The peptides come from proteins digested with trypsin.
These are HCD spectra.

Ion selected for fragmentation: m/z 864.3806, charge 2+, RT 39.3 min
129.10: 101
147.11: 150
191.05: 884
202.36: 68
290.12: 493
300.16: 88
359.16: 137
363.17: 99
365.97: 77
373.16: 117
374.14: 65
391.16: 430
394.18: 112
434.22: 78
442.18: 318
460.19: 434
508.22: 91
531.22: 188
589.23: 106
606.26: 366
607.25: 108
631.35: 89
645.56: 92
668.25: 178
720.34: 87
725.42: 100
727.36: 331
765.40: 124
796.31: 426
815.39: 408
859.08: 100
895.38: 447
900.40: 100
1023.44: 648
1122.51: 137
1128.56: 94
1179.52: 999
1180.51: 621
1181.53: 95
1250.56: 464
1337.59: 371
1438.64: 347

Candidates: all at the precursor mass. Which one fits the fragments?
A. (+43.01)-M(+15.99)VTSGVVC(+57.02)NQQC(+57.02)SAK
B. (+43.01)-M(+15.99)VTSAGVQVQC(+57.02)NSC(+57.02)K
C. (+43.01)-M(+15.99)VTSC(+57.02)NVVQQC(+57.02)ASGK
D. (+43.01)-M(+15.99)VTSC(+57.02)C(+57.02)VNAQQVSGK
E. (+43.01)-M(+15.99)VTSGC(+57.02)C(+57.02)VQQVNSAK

The answer is (+43.01)-M(+15.99)VTSAGVQVQC(+57.02)NSC(+57.02)K, option B.

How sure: 0.99
Ion assignments: 129.10 -> y1-H2O | 147.11 -> y1 | 191.05 -> b1 | 290.12 -> b2 | 363.17 -> a3 | 373.16 -> b3-H2O | 391.16 -> b3 | 394.18 -> y3 | 460.19 -> b4-H2O | 508.22 -> y4 | 531.22 -> b5-H2O | 606.26 -> b6 | 668.25 -> y5 | 796.31 -> y6 | 895.38 -> y7 | 1023.44 -> y8 | 1122.51 -> y9 | 1179.52 -> y10 | 1250.56 -> y11 | 1337.59 -> y12 | 1438.64 -> y13